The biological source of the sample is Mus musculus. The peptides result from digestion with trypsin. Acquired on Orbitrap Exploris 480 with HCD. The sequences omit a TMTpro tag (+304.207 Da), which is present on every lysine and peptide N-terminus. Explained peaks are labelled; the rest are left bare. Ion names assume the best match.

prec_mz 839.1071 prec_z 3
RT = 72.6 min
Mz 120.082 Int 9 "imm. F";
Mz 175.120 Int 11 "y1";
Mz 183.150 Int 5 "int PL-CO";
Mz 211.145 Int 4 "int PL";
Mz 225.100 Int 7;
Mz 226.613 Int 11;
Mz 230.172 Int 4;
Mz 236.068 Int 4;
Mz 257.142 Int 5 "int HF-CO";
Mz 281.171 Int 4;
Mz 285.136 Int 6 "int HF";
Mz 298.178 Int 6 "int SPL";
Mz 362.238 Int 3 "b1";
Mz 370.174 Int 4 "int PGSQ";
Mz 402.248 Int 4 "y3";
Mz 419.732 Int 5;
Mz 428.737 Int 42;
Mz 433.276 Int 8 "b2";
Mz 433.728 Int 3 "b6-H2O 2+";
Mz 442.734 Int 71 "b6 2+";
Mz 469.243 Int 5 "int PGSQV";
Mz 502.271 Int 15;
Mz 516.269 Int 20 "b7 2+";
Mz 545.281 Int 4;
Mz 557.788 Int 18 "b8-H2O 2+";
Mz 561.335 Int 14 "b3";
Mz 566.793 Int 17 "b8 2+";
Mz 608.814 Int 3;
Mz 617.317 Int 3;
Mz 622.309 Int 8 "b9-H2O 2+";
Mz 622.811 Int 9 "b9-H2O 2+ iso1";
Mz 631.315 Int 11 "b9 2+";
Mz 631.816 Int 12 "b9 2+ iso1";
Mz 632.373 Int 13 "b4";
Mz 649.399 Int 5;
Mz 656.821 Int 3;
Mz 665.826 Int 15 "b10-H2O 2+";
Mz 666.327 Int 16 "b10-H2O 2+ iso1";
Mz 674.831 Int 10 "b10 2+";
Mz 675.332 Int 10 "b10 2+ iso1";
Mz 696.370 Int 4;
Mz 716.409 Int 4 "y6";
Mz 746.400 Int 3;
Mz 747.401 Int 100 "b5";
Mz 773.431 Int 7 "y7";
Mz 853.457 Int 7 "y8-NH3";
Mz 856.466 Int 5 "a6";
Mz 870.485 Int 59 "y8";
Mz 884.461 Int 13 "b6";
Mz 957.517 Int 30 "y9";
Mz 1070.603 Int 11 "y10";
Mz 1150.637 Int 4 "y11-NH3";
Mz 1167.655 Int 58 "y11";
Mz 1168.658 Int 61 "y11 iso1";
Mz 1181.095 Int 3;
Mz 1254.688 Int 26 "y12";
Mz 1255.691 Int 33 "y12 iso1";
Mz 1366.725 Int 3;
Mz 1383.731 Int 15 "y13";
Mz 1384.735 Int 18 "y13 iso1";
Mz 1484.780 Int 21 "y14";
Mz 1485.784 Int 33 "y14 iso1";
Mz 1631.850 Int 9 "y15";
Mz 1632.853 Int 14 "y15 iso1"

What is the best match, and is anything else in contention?
GAQADHFTESPLSPGSQVQVR
Probability: 0.99